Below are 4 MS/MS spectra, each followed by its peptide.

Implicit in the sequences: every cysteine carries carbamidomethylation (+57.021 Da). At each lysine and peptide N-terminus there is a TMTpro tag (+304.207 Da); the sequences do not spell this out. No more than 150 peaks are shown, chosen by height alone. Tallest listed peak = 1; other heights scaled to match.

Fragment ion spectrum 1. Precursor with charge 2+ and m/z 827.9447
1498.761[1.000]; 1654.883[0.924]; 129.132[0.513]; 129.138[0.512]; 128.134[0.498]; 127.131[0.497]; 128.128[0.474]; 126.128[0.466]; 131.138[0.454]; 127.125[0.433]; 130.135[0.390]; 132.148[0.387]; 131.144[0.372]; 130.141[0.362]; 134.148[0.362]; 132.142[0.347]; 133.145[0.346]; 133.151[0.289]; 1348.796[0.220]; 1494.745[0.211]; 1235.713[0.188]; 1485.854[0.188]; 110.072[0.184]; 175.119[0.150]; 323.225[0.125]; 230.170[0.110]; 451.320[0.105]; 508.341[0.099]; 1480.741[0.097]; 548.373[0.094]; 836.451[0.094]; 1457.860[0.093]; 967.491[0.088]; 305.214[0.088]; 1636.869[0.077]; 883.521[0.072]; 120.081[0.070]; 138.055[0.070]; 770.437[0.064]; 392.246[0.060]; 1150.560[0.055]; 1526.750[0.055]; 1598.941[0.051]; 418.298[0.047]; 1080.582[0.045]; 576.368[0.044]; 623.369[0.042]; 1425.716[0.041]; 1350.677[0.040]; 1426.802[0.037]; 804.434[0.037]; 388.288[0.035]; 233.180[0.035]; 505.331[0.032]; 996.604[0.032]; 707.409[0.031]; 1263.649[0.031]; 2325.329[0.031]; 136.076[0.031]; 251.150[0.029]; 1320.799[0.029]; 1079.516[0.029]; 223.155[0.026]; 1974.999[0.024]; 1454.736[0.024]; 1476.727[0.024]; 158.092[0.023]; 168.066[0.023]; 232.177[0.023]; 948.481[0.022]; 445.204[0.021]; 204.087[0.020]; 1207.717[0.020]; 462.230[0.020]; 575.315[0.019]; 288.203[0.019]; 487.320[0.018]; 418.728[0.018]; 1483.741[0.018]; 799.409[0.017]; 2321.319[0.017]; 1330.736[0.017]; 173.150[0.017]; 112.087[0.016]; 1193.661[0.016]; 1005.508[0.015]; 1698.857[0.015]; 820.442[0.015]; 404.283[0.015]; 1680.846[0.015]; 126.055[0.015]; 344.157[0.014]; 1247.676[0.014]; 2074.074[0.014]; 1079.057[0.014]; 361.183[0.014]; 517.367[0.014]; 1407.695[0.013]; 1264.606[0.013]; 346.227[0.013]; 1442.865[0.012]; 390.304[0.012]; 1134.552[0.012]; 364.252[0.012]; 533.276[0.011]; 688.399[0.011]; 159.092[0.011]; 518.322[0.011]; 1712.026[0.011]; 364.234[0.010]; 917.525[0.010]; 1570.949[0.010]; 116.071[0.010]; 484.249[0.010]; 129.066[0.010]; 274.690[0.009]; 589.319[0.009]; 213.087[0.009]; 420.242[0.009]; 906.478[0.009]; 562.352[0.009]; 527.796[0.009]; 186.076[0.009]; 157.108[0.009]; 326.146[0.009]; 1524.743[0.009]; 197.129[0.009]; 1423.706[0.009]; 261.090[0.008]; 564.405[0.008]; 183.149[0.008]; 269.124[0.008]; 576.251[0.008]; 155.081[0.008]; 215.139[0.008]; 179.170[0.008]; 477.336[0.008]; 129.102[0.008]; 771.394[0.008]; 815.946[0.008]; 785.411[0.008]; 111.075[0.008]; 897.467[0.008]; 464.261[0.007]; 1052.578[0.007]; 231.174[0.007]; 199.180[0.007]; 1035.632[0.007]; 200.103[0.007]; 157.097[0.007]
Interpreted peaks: 175.12 [y1]; 361.18 [y3]; 462.23 [y4]; 575.32 [y5]; 688.40 [y6]; 948.48 [y8]; 1079.52 [y9]; 1150.56 [y10]; 1263.65 [y11]; 392.25 [b1]; 505.33 [b2]; 576.37 [b3]; 707.41 [b4]; 836.45 [b5]; 967.49 [b6]; 1080.58 [b7]; 1193.66 [b8]; 157.11 [y1-H2O]; 158.09 [y1-NH3]; 344.16 [y3-NH3]; 445.20 [y4-NH3]; 487.32 [b2-H2O]; 364.25 [a1]; 477.34 [a2]; 548.37 [a3]; 1052.58 [a7]; 1654.88 [precursor]; 112.09 [R-NH3 immonium]; 305.21 [tag ion]; 126.13 [reporter ion]; 127.13 [reporter ion]; 127.13 [reporter ion]; 128.13 [reporter ion]; 128.13 [reporter ion]; 129.13 [reporter ion]; 129.14 [reporter ion]; 130.14 [reporter ion]; 130.14 [reporter ion]; 131.14 [reporter ion]; 131.14 [reporter ion]; 132.14 [reporter ion]; 132.15 [reporter ion]; 133.15 [reporter ion]; 133.15 [reporter ion]; 134.15 [reporter ion]
Possible peptides:
1. SLAMEMILTGER [99%]
Modified residues: only the fixed ones
Taxon: Python bivittatus

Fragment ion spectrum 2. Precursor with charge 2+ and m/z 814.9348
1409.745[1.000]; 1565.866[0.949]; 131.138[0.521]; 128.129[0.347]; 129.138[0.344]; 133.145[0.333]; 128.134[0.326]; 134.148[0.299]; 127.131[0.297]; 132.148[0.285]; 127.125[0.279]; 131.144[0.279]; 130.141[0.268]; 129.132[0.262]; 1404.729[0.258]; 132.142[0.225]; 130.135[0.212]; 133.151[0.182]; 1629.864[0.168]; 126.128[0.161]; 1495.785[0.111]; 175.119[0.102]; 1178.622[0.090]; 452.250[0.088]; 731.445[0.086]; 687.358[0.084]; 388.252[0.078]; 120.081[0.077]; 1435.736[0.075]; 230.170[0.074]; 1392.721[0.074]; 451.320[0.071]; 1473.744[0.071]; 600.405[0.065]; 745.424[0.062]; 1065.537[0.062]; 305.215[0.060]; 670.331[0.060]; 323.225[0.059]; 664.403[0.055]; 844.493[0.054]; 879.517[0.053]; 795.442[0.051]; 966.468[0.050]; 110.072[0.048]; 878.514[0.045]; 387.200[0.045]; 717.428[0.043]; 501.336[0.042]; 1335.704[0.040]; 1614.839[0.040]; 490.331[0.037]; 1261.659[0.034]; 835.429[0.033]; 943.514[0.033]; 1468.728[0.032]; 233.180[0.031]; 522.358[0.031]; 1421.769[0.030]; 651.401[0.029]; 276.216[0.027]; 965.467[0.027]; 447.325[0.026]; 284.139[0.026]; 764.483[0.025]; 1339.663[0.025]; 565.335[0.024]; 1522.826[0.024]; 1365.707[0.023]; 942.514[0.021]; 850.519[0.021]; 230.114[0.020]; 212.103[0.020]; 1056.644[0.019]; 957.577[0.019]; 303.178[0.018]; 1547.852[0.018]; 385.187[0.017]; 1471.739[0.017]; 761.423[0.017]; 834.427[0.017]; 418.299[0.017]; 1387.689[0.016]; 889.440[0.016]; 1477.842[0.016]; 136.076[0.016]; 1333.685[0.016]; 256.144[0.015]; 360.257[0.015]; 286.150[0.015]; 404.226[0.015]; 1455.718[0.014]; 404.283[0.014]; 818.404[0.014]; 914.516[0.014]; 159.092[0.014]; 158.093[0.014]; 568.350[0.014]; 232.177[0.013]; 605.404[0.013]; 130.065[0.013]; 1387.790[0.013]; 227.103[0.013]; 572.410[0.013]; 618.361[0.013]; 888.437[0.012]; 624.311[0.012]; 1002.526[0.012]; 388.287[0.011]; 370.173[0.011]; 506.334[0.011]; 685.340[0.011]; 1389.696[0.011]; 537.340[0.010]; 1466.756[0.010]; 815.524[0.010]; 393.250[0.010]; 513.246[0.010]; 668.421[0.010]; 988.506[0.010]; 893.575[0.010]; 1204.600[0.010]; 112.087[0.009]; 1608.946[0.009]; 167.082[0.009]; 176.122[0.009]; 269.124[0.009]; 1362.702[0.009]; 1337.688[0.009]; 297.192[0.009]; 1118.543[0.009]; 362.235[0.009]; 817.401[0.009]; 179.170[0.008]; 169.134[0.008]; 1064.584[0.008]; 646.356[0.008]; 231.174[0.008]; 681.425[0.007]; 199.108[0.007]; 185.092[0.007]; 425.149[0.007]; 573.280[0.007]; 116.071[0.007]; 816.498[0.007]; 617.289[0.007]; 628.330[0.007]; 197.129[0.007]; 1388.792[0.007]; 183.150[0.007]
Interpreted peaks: 175.12 [y1]; 303.18 [y2]; 404.23 [y3]; 687.36 [y5]; 834.43 [y6]; 965.47 [y7]; 452.25 [b1]; 565.34 [b2]; 664.40 [b3]; 795.44 [b4]; 942.51 [b5]; 158.09 [y1-NH3]; 286.15 [y2-NH3]; 387.20 [y3-NH3]; 573.28 [y4-NH3]; 670.33 [y5-NH3]; 817.40 [y6-NH3]; 501.34 [b2-CH4SO]; 600.41 [b3-CH4SO]; 731.45 [b4-CH4SO]; 878.51 [b5-CH4SO]; 537.34 [a2]; 914.52 [a5]; 112.09 [R-NH3 immonium]; 120.08 [F immonium]; 159.09 [W immonium]; 305.22 [tag ion]; 126.13 [reporter ion]; 127.13 [reporter ion]; 127.13 [reporter ion]; 128.13 [reporter ion]; 128.13 [reporter ion]; 129.13 [reporter ion]; 129.14 [reporter ion]; 130.14 [reporter ion]; 130.14 [reporter ion]; 131.14 [reporter ion]; 131.14 [reporter ion]; 132.14 [reporter ion]; 132.15 [reporter ion]; 133.15 [reporter ion]; 133.15 [reporter ion]; 134.15 [reporter ion]; 176.12 [y1 isotope]
Possible peptides:
1. M[Oxidation]LVMFPWTQR [90%]
Modified residues: oxidation on M1
Taxon: Python bivittatus

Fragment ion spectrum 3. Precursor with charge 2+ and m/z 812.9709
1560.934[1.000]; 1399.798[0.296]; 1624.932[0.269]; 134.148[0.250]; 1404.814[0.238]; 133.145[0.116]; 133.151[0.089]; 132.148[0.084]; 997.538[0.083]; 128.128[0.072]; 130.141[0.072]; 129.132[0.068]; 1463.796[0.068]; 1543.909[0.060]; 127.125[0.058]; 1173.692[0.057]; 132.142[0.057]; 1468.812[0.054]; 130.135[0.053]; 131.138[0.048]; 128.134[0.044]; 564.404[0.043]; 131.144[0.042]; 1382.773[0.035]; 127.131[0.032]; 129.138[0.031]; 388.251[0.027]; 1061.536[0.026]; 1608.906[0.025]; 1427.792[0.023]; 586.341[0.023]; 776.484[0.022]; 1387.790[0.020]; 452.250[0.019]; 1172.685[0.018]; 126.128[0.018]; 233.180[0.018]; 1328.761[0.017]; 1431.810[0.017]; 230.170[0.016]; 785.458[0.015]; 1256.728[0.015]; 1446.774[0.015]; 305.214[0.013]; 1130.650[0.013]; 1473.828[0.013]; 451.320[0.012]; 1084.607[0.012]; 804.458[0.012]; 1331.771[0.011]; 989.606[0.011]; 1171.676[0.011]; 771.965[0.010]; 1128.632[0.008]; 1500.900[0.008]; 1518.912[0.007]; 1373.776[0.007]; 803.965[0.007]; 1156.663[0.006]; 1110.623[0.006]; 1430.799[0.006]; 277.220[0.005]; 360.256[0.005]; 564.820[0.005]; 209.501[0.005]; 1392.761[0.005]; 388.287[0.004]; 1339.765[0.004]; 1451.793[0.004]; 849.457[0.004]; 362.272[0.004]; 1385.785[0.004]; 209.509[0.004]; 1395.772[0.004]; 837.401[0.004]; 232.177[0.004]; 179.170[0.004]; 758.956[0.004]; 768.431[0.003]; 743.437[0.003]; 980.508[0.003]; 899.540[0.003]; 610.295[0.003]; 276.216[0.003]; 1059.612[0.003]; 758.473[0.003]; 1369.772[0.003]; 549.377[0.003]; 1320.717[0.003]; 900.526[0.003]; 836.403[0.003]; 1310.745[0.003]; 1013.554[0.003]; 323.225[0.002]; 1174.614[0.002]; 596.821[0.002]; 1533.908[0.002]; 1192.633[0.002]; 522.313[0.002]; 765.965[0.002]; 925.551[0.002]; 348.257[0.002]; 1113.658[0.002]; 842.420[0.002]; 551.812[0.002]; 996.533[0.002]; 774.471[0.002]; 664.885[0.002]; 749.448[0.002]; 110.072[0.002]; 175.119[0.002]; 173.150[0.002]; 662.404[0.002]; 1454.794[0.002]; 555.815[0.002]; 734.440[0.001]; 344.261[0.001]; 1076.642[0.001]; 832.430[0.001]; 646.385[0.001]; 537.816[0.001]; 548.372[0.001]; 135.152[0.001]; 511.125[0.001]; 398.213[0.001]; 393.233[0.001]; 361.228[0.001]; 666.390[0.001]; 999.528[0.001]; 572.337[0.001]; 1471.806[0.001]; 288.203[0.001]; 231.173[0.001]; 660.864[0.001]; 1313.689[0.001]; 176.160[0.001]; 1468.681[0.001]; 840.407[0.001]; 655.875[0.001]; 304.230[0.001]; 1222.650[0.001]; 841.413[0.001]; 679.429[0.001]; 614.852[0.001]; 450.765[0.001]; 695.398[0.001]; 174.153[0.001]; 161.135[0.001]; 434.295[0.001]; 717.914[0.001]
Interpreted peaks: 451.32 [y1]; 564.40 [y2]; 679.43 [y3]; 776.48 [y4]; 989.61 [y6]; 1076.64 [y7]; 1173.69 [y8]; 452.25 [b1]; 849.46 [b5]; 1061.54 [b7]; 1174.61 [b8]; 434.30 [y1-NH3]; 662.40 [y3-NH3]; 758.47 [y4-H2O]; 1059.61 [y7-NH3]; 1156.66 [y8-NH3]; 572.34 [b3-CH4SO]; 785.46 [b5-CH4SO]; 832.43 [b5-NH3]; 997.54 [b7-CH4SO]; 1110.62 [b8-CH4SO]; 803.97 [precursor-H2O^2+]; 804.46 [precursor-NH3^2+]; 1624.93 [precursor]; 305.21 [tag ion]; 126.13 [reporter ion]; 127.13 [reporter ion]; 127.13 [reporter ion]; 128.13 [reporter ion]; 128.13 [reporter ion]; 129.13 [reporter ion]; 129.14 [reporter ion]; 130.14 [reporter ion]; 130.14 [reporter ion]; 131.14 [reporter ion]; 131.14 [reporter ion]; 132.14 [reporter ion]; 132.15 [reporter ion]; 133.15 [reporter ion]; 133.15 [reporter ion]; 134.15 [reporter ion]; 135.15 [reporter ion]
Possible peptides:
1. M[Oxidation]PSGRPDLK [90%]
Modified residues: oxidation on M1
Taxon: Python bivittatus

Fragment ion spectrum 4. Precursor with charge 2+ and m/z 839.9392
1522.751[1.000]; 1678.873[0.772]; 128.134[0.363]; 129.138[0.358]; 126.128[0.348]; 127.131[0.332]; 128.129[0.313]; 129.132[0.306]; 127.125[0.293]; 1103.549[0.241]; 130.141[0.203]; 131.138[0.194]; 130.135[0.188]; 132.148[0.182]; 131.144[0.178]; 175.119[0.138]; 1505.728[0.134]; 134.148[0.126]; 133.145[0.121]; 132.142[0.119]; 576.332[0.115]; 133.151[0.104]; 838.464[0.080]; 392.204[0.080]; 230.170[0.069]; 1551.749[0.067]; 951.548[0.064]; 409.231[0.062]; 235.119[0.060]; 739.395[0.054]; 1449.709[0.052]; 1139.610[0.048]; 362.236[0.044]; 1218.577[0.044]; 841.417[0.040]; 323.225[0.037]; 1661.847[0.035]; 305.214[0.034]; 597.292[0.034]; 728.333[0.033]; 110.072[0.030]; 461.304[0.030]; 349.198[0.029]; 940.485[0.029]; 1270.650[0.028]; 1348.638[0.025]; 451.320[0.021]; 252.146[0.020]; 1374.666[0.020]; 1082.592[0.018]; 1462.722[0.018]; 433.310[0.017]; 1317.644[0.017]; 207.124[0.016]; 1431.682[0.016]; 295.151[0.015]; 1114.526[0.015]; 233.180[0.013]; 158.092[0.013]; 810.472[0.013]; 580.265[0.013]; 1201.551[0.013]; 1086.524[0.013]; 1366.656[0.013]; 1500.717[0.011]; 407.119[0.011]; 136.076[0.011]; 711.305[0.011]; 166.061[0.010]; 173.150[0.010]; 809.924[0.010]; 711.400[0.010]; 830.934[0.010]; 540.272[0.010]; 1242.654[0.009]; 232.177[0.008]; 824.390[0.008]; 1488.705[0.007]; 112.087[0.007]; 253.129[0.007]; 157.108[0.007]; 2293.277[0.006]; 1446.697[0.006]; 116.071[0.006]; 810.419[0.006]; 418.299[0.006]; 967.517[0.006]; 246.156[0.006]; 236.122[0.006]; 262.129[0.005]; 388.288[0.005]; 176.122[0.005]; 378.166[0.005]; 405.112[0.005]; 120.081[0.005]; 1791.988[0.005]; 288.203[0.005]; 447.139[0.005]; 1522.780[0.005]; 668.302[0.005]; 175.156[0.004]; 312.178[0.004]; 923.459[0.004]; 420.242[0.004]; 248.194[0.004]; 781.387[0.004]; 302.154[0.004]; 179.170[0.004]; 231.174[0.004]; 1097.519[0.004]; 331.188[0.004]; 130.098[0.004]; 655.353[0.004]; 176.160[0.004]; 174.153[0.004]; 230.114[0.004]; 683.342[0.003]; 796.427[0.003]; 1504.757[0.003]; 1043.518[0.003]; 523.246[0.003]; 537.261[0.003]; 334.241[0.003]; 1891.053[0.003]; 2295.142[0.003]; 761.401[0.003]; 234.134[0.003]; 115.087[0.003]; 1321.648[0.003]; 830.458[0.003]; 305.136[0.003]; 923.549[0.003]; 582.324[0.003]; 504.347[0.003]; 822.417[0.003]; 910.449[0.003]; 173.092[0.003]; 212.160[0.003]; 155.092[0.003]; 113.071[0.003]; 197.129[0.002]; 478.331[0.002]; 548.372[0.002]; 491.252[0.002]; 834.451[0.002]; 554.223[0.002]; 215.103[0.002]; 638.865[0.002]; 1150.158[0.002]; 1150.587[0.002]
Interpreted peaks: 175.12 [y1]; 312.18 [y2]; 409.23 [y3]; 540.27 [y4]; 597.29 [y5]; 728.33 [y6]; 940.49 [y8]; 1103.55 [y9]; 1218.58 [y10]; 1317.64 [y11]; 362.24 [b1]; 461.30 [b2]; 576.33 [b3]; 739.40 [b4]; 951.55 [b6]; 1082.59 [b7]; 1139.61 [b8]; 1270.65 [b9]; 1504.76 [b11]; 157.11 [y1-H2O]; 158.09 [y1-NH3]; 295.15 [y2-NH3]; 392.20 [y3-NH3]; 523.25 [y4-NH3]; 580.27 [y5-NH3]; 711.31 [y6-NH3]; 824.39 [y7-NH3]; 923.46 [y8-NH3]; 1086.52 [y9-NH3]; 1201.55 [y10-NH3]; 334.24 [a1]; 433.31 [a2]; 711.40 [a4]; 923.55 [a6]; 1242.65 [a9]; 830.93 [precursor-H2O^2+]; 1678.87 [precursor]; 302.15 [IMG internal]; 378.17 [VDY internal]; 491.25 [DYVI internal]; 110.07 [H immonium]; 112.09 [R-NH3 immonium]; 136.08 [Y immonium]; 305.21 [tag ion]; 126.13 [reporter ion]; 127.13 [reporter ion]; 127.13 [reporter ion]; 128.13 [reporter ion]; 128.13 [reporter ion]; 129.13 [reporter ion]; 129.14 [reporter ion]; 130.14 [reporter ion]; 130.14 [reporter ion]; 131.14 [reporter ion]; 131.14 [reporter ion]; 132.14 [reporter ion]; 132.15 [reporter ion]; 133.15 [reporter ion]; 133.15 [reporter ion]; 134.15 [reporter ion]; 176.12 [y1 isotope]
Possible peptides:
1. GVDYVIMGMPHR [99%]
Modified residues: only the fixed ones
Taxon: Python bivittatus

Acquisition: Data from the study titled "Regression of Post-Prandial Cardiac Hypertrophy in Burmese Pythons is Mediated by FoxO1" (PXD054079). The sample was taken from Python bivittatus. Protease used: trypsin. Mass spectrometer: Q Exactive HF-X. Peaks come from MaxQuant's processed lists, in which most multiply charged fragments are given as 1+.